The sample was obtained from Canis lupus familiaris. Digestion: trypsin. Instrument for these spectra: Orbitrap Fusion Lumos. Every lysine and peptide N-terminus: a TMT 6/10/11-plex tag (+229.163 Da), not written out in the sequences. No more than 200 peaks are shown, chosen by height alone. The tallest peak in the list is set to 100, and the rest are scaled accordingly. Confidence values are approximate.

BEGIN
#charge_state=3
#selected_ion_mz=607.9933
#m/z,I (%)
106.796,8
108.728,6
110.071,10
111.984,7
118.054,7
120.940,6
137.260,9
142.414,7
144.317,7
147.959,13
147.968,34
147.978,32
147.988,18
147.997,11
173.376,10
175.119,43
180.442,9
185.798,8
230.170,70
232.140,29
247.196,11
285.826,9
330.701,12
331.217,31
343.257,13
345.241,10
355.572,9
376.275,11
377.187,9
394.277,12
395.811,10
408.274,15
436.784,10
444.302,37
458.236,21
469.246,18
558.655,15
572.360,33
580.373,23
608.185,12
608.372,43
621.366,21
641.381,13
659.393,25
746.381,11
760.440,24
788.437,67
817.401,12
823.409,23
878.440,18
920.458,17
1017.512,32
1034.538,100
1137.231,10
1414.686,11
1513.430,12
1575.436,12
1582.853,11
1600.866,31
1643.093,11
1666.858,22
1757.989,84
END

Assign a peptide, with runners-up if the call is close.
* TLQSEPPPERPEGR (99%)

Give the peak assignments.
175.12  y1+
232.14  y2+
458.24  y4+
469.25  y8++
1034.54  y9+
746.38  y13++
331.22  b1+
444.30  b2+
572.36  b3+
659.39  b4+
788.44  b5+
823.41  y7-NH3+
920.46  y8-NH3+
1017.51  y9-NH3+
641.38  b4-H2O+
760.44  a5+
230.17  whole tag

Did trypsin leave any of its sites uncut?
No.

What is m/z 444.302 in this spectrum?
Identity of m/z 444.302: b2+ - the first 2 residues (TL), charge 1+.

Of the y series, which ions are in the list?
y1, y2, y4, y8, y9 and y13.

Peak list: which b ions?
b1, b2, b3, b4 and b5.